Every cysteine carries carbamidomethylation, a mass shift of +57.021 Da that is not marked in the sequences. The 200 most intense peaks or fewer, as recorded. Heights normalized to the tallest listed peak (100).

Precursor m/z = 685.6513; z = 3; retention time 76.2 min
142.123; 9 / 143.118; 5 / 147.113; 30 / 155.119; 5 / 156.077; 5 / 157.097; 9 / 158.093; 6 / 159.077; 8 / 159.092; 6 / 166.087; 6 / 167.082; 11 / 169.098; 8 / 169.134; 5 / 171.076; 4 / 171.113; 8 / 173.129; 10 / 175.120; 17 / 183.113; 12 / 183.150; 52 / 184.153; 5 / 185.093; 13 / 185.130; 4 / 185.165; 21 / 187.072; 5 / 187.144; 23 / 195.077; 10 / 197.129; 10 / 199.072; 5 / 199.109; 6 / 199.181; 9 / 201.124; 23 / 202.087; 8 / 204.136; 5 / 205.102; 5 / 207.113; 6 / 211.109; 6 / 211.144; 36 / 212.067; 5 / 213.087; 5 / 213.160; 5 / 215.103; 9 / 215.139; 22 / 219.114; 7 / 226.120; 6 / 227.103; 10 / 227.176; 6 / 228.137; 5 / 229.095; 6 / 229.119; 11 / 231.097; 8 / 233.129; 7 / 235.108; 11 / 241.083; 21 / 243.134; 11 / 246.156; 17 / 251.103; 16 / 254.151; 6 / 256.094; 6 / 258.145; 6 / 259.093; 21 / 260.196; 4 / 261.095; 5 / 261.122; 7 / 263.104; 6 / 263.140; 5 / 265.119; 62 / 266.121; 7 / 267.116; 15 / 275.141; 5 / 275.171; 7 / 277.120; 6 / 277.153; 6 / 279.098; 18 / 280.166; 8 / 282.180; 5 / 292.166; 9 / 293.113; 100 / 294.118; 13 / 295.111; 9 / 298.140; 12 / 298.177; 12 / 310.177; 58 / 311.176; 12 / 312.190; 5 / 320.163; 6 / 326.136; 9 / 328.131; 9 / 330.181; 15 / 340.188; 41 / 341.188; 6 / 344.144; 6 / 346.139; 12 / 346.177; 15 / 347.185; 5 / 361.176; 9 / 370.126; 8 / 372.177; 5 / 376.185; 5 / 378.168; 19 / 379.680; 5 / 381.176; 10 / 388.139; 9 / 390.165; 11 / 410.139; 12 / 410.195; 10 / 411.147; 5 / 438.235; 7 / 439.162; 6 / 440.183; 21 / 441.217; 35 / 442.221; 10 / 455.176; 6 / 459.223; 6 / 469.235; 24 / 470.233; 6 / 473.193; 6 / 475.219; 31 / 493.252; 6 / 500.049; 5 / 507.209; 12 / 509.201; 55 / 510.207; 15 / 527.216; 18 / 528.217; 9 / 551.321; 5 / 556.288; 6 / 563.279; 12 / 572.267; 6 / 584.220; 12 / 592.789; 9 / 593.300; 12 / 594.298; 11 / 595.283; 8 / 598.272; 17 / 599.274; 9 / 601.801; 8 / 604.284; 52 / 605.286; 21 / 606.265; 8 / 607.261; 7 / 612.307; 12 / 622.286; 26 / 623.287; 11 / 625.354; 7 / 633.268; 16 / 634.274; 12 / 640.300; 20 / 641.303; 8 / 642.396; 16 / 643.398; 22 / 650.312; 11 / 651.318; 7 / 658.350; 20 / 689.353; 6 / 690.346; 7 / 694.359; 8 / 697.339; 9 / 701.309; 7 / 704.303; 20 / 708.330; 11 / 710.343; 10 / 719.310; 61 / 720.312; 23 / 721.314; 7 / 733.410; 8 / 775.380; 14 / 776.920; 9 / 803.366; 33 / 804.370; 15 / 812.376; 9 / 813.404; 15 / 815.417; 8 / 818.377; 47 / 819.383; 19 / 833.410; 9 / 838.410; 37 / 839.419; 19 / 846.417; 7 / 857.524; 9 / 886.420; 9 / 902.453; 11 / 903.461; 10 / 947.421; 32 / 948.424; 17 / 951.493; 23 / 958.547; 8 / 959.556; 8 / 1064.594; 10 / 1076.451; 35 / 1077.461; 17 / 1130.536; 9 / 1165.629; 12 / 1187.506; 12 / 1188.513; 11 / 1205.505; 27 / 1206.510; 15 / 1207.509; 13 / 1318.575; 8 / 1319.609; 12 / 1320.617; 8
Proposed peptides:
* YEFSIPLEEEVDYMYK, 99%
Modified residues: none; Chemical formula: C96H135N17O31S; Calculated monoisotopic mass: 2053.9231 Da; Explained intensity: 40%; Backbone bonds with an ion: 12 of 15; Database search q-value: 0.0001; Stretches of unproven order: Y1-E2, P6-L7
Peak annotations: b2 293.113, a2 265.119, y5 719.310, y2 310.177, b4-H2O 509.201, y4 604.284, y6 818.377, int PLE 340.188, y3 441.217, y7 947.421, y1 147.113, y9 1205.505, b5-H2O 622.286, y5 13C 720.312, b3 440.183, y4 13C 605.286, b5 640.300, y6 13C 819.383, int VDY 378.168, b4 527.216, int PLEEE 598.272, y7 13C 948.424, b4-H2O 13C 510.207, y9 13C 1206.510, y9 13C2 1207.509, b2 13C 294.118, a5 612.307, int EVDY 507.209, int DYM 410.139, int SIP 298.177, y9-H2O 1187.506, y9-H2O 13C 1188.513, b5-H2O 13C 623.287, y11 2+ 708.330, y3 13C 442.221, int EEE 388.139, b4 13C 528.217, int PLEEE 13C 599.274, int PLEEEV 697.339, y2-H2O 292.166, int EVD-H2O 326.136, int SIP-H2O 280.166, b5 13C 641.303, int EEE-H2O 370.126, y5 13C2 721.314, a2 13C 266.121, int EEVD 473.193, int EVD 344.144, int PLE 13C 341.188, int LEE 372.177

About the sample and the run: Digestion enzyme: trypsin. Dissociation method: HCD.